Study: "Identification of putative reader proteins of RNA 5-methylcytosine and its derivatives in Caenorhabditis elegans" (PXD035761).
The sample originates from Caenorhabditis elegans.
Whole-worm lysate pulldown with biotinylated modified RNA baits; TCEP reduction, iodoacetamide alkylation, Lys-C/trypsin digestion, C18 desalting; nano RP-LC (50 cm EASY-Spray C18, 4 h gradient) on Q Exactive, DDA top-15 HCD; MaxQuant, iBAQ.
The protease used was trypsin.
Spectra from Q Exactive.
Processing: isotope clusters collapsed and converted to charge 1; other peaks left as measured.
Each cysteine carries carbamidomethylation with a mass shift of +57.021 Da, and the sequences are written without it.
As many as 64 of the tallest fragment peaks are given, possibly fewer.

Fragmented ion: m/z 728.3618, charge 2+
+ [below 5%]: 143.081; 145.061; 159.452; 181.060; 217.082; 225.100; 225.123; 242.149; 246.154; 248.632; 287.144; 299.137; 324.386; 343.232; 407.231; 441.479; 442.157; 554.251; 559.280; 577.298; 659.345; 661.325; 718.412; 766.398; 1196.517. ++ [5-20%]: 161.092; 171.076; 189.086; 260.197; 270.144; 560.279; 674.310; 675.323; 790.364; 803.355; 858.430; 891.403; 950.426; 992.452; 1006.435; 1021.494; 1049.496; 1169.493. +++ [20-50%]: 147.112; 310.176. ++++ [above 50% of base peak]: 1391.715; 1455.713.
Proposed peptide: RTTAEN(deam)EFVM(ox)LK (90%)
PTMs: deamidation on N6 and oxidation on M10 | Mass error: +1.0 ppm | Intensity explained: 35% | Bonds covered: 7 of 11 | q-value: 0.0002 | From protein: Keratin, type II cytoskeletal 5 (KRT5, P13647) | Precursor neutral mass: 1454.709 Da | Residues whose order the peaks leave open: R1-E5
Assignments: 147.112 is y1, 260.197 is y2, 343.232 is y3-CH4SO, 407.231 is y3, 559.280 is b5, 674.310 is b6, 718.412 is y6-CH4SO, 803.355 is b7, 950.426 is b8, 1021.494 is a9, 1049.496 is b9, 1196.517 is b10, 1455.713 is parent